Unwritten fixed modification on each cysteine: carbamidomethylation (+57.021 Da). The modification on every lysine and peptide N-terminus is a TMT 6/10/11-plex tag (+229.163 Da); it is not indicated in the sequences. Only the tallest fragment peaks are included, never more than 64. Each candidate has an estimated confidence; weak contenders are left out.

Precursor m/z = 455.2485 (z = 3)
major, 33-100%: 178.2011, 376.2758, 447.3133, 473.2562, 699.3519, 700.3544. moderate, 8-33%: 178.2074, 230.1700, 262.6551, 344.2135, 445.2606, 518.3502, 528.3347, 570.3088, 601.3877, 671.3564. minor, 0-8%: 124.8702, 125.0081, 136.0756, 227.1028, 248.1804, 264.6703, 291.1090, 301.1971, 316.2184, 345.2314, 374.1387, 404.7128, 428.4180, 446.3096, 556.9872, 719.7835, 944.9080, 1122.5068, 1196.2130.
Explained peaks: int(EP) at 227.1028; cleaved tag at 230.1700; a1 at 316.2184; b1 at 344.2135; int(PEM[+15.9949]) at 374.1387; y1 at 376.2758; a2 at 445.2606; y2 at 447.3133; b2 at 473.2562; y3 at 518.3502; b3 at 570.3088; y4-CH4SO at 601.3877; a4 at 671.3564; b4 at 699.3519
ID: NEPEM[+15.9949]AAK, 99%
Elemental formula: C52[13C]8H100N12[15N]2O19S
Share of listed intensity explained: 62%
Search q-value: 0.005
Protein match: Alpha-2-macroglobulin receptor-associated protein (Lrpap1, P55302)
Precursor neutral mass: 1362.724 Da

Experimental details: The sample was sourced from Mus musculus. Conditions of this sample: run type: fraction series; material: liver; genotype: Hlcs floxed; time: 24 h fasted; tmt mix: eGFP-injected control and iCre-injected Hlcs liver knockout; fraction: 10. Protease used: trypsin. The measurements used Orbitrap Fusion Lumos as the mass spectrometer and HCD for fragmentation.